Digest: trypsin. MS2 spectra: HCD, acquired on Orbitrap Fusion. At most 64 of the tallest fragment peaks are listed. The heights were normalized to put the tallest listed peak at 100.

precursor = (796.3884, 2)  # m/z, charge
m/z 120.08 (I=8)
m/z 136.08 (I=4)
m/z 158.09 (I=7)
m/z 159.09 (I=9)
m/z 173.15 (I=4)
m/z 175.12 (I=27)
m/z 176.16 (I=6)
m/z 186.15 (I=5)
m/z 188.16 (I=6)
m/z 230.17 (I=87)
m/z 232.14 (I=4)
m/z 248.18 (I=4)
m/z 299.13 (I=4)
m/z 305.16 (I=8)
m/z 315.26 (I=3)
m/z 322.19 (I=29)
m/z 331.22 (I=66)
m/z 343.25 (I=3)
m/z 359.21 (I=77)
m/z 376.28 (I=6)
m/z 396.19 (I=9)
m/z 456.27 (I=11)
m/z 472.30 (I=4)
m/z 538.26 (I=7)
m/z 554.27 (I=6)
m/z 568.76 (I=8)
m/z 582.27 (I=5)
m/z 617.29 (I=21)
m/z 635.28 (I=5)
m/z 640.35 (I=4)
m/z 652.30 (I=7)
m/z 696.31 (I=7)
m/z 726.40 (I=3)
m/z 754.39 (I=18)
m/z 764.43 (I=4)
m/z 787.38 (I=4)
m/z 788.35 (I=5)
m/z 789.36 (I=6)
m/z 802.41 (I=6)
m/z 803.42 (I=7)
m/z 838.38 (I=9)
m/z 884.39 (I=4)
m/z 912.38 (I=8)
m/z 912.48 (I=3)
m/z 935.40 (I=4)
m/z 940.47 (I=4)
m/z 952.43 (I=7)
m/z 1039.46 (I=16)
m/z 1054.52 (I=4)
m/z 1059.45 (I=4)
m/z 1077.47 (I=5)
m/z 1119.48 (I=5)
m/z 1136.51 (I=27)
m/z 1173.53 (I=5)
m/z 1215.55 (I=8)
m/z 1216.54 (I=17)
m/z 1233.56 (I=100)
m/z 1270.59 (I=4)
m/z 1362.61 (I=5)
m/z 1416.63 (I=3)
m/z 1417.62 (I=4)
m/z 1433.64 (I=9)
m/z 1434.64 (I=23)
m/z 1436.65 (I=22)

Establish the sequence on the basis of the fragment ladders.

Since the precursor at m/z 796.3884 has charge 2+, its neutral mass is 1590.762 Da.

y fragments, read from the C-terminus, starting with one water and one proton (19.018):
y1 175.12: +156.10 = R
y2 322.19: +147.07 = F
y4 538.26: +216.07 = a gap consistent with D + T, or E + S
y5 652.30: +114.04 = N
y6 838.38: +186.08 = W
y7 952.43: +114.05 = N
y8 1039.46: +87.03 = S
y9 1136.51: +97.05 = P
y10 1233.56: +97.05 = P
Remainder from the last y ion to MH+: 358.21 = E with the terminal +229.16

b ladder as read from the N-terminus, with a proton (1.007) as the base:
b1 359.21: +358.20 = E with the terminal +229.16
b2 456.27: +97.06 = P
b4 640.35: +184.08 = a gap consistent with P + S
b5 754.39: +114.04 = N
b6 940.47: +186.08 = W
b7 1054.52: +114.05 = N
b9 1270.59: +216.07 = a gap consistent with D + T, or E + S
From the last b ion up to MH+ less water: 303.17 = a gap consistent with F + R

Reading, N- to C-terminus: (tmt)-EPPSNWN<216.07>FR (unresolved stretches are given as masses).

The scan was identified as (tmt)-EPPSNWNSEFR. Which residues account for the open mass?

SE accounts for the 216.07 gap (calc. 216.075).
Total: 1590.763 Da calculated, 1590.762 Da from the precursor.

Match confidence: 0.99
Explained peaks:
120.08 → Imm-F
158.09 → y1-NH3
159.09 → Imm-W
175.12 → y1
230.17 → tag ion
299.13 → internal-PSN
305.16 → y2-NH3
322.19 → y2
331.22 → a1
359.21 → b1
396.19 → internal-PPSN
456.27 → b2
538.26 → y4
568.76 → y9++
582.27 → internal-PPSNW
617.29 → y10++
635.28 → y5-NH3
640.35 → b4
652.30 → y5
696.31 → internal-PPSNWN
726.40 → a5
754.39 → b5
787.38 → precursor-H2O++
838.38 → y6
912.48 → a6
935.40 → y7-NH3
940.47 → b6
952.43 → y7
1039.46 → y8
1054.52 → b7
1119.48 → y9-NH3
1136.51 → y9
1215.55 → y10-H2O
1216.54 → y10-NH3
1233.56 → y10
1270.59 → b9